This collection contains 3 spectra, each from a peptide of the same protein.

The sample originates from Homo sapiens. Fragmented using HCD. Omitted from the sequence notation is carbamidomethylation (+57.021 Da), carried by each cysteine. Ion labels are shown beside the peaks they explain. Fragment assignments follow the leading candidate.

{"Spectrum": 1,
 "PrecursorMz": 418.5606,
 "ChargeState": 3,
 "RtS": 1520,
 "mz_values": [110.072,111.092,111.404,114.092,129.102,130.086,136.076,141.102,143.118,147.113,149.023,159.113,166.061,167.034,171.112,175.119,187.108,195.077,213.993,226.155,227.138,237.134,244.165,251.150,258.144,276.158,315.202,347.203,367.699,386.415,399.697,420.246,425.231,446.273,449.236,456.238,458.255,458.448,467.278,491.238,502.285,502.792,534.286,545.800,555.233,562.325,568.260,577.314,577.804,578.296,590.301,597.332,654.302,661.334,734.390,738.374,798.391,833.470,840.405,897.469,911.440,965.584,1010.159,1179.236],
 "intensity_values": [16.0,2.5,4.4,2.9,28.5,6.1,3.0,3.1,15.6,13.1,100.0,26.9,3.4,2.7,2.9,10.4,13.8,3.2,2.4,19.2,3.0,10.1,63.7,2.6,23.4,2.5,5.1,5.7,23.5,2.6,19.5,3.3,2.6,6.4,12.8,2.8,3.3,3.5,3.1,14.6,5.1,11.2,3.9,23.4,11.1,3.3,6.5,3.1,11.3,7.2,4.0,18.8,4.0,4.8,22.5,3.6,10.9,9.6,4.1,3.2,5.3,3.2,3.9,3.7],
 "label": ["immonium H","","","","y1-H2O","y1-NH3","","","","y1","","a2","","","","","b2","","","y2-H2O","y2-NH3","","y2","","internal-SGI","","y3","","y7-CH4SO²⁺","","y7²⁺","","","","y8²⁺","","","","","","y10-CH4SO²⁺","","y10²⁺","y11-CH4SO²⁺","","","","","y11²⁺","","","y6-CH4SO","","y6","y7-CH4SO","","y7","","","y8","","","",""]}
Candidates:
#1 VSGIVHM[Oxidation]QAAPK (prob. 0.99)

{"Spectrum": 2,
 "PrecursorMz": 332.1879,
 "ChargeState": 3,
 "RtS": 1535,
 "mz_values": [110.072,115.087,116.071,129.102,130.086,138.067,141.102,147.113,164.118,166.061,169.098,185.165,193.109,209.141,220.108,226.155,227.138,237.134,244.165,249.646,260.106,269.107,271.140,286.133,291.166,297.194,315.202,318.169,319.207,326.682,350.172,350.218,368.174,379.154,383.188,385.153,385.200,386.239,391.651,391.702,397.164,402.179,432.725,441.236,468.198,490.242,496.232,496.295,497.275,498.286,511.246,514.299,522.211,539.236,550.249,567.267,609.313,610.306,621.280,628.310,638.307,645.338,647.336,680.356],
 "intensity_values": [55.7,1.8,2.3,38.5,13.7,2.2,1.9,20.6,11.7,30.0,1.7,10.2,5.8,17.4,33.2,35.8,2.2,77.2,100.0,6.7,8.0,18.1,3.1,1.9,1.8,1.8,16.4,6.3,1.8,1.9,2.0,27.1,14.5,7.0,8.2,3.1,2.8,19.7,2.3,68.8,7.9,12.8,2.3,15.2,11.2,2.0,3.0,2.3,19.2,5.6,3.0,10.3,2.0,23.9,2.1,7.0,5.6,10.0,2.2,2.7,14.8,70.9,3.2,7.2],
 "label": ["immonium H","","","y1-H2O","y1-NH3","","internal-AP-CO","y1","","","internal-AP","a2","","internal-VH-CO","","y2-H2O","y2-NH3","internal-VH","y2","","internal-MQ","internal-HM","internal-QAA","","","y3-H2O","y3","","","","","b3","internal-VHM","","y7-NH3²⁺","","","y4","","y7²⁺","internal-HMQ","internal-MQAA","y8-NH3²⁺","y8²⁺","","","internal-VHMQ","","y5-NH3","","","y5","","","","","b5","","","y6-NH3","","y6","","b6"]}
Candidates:
#1 IVHMQAAPK (prob. 0.99)

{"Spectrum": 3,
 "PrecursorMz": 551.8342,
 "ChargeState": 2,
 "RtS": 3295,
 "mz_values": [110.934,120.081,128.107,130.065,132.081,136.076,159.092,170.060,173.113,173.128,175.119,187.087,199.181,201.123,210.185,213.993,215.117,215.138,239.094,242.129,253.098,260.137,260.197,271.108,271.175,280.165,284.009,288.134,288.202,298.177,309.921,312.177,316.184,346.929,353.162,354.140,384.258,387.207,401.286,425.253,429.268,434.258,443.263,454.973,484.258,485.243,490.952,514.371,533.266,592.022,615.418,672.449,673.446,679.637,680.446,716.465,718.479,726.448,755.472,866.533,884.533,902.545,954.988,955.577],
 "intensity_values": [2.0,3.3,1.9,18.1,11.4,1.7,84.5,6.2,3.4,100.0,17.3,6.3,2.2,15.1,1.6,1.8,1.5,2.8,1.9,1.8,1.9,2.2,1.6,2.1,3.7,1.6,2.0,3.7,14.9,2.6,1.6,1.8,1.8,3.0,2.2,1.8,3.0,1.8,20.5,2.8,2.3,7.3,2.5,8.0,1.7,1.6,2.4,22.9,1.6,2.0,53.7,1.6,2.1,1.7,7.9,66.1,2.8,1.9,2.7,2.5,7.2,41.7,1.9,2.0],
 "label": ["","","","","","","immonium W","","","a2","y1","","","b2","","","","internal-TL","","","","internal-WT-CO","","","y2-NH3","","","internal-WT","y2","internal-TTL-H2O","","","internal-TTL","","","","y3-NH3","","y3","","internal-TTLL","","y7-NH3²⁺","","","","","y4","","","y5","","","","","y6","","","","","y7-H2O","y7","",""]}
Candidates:
#1 SLWTTLLIR (prob. 0.99)

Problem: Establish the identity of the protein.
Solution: 11-beta-hydroxysteroid dehydrogenase 1 (HSD11B1, P28845).

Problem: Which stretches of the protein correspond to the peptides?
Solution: VSGIVHMQAAPK (227-238), IVHMQAAPK (230-238), SLWTTLLIR (261-269).

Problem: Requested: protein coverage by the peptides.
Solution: That is 21 of 292 residues, so 7%.